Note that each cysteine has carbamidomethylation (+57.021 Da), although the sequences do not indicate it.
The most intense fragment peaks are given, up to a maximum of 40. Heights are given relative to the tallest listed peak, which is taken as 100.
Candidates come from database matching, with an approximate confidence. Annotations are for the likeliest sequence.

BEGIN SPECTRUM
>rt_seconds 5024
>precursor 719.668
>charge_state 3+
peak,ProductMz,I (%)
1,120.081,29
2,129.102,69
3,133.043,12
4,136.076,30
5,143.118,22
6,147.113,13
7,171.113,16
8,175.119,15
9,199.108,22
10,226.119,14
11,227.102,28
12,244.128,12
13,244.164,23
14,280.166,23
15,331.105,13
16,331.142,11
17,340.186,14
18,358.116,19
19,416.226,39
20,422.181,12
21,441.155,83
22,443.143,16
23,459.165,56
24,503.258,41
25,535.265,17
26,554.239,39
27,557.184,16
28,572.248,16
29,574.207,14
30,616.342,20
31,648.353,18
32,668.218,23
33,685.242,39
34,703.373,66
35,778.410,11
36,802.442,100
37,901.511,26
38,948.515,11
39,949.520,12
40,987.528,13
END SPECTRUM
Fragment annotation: 175.119 = y(1), 416.226 = y(4), 503.258 = y(5), 616.342 = y(6), 703.373 = y(7), 802.442 = y(8), 901.511 = y(9), 358.116 = b(3), 459.165 = b(4), 572.248 = b(5), 441.155 = b(4)-18, 554.239 = b(5)-18, 443.143 = int. PDDD, 557.184 = int. PDDDN, 685.242 = int. PDDDNQ, 133.043 = imm C(cam)
Call: (+26.02)-CGNTIPDDDNQVVSLSPGSR
Probability: 90%
Modifications: an acetaldehyde adduct on the N-terminus
Calculated mass: 2155.9804 Da
Matched intensity: 56%
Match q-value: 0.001
Protein match: Laminin subunit beta-1 (LAMB1, P07942)
Protein positions: 643-662
Species: Homo sapiens

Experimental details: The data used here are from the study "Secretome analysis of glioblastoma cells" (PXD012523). Derived from Homo sapiens. The study asks which proteins glioblastoma cells secrete under hypoxia in a PERK-dependent way. Conditioned serum-free media from LN308 cells were collected after 72 h under hypoxia or normoxia, with or without the PERK inhibitor GSK2606414, and analysed by label-free shotgun proteomics. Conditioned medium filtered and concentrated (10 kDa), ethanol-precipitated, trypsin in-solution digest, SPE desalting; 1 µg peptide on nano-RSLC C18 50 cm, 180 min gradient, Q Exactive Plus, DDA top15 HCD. Sample details: strain: LN308 glioblastoma cell line; material: conditioned medium (secretome); medium: serum-free DMEM; extract: ethanol-precipitated proteins, tryptic digest. The sample was digested using trypsin. Fragmentation = HCD.